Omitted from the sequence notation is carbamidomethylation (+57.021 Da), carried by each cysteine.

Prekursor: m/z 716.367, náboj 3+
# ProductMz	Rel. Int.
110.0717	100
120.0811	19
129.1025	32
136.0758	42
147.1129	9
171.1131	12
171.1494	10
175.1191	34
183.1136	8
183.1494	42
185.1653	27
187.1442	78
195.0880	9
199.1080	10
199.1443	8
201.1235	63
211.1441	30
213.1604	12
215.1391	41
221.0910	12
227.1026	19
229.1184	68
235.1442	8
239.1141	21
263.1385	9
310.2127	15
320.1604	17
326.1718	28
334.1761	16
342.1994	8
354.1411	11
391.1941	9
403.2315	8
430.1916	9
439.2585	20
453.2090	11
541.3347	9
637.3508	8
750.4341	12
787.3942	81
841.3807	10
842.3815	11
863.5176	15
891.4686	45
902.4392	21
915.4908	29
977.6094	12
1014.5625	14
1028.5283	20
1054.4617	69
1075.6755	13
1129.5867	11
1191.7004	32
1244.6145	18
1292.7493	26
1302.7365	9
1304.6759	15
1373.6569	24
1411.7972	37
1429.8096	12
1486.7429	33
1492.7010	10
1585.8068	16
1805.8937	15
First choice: VELGYVLEDDVKPLGESER
Probability: 99%
Could also be: -
PTMs: none; Cleavages seen: 12 of 18; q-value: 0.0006; Order taken from the database: V1-E2, G4-Y5, P13-E16, S17-E18
Fragment matches:
ion	m/z
y7	787.3942
b2	229.1184
a2	201.1235
Y immonium	136.0758
y1	175.1191
y13	1486.7429
y8	915.4908
y12	1373.6569
y11	1244.6145
int. GYV	320.1604
int. LGY	334.1761
y14	1585.8068
y16	1805.8937
y9	1014.5625
y10	1129.5867
y3	391.1941
b3	342.1994

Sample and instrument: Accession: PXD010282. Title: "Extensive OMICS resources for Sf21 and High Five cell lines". Species in the dataset: Spodoptera frugiperda and Trichoplusia ni. Experimental condition: strain: Sf21; material: cells; extract: tryptic peptides, high pH reversed-phase prefractionated; method: MaxQuant Andromeda peak list, HCD FTMS. The protease here was trypsin. These are deconvoluted peaks, so an ion of higher charge, the precursor included, can appear at its 1+ m/z.